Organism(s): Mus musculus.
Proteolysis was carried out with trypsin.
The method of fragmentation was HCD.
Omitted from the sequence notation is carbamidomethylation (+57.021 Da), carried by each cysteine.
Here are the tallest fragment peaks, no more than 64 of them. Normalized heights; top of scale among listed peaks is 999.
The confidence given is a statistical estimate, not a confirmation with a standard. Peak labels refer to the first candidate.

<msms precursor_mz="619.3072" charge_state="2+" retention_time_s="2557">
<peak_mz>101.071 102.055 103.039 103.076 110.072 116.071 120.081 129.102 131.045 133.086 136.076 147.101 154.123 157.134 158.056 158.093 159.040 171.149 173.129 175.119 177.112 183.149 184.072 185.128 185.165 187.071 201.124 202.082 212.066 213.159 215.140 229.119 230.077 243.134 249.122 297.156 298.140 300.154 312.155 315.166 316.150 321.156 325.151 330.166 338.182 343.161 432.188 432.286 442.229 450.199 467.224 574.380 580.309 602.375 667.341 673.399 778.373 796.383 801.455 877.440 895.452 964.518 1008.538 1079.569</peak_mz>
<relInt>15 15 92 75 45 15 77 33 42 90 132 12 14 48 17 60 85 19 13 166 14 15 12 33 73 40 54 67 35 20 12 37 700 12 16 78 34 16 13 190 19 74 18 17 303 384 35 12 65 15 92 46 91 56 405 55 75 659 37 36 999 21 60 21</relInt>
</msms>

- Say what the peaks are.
  102.055 = immonium E; 131.045 = a1; 136.076 = immonium Y; 157.134 = AI-CO internal; 158.093 = y1-NH3; 159.040 = b1; 173.129 = SI-CO internal; 175.119 = y1; 185.128 = AI internal; 185.165 = IV-CO internal; 201.124 = SI internal; 202.082 = a2; 212.066 = b2-H2O; 213.159 = IV internal; 215.140 = IE-CO internal; 229.119 = VE internal; 230.077 = b2; 243.134 = IE internal; 298.140 = VES-H2O internal; 312.155 = ESI-H2O internal; 315.166 = a3; 316.150 = VES internal; 321.156 = y2-NH3; 325.151 = b3-H2O; 330.166 = ESI internal; 338.182 = y2; 343.161 = b3; 442.229 = b4; 450.199 = y3-NH3; 467.224 = y3; 580.309 = y4; 667.341 = y5; 778.373 = y6-H2O; 796.383 = y6; 877.440 = y7-H2O; 895.452 = y7; 1008.538 = y8; 1079.569 = y9

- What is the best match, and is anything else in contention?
  * [+43.0058]-DAIVESIEYR: 85%

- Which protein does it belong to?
  Cytosolic phospholipase A2 (Pla2g4a, P47713), residues 709 to 718.

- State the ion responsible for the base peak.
  The annotation at m/z 895.452 is y7, which stands for the last 7 residues (VESIEYR), charge 1+.

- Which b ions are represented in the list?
  b1, b2, b3 and b4.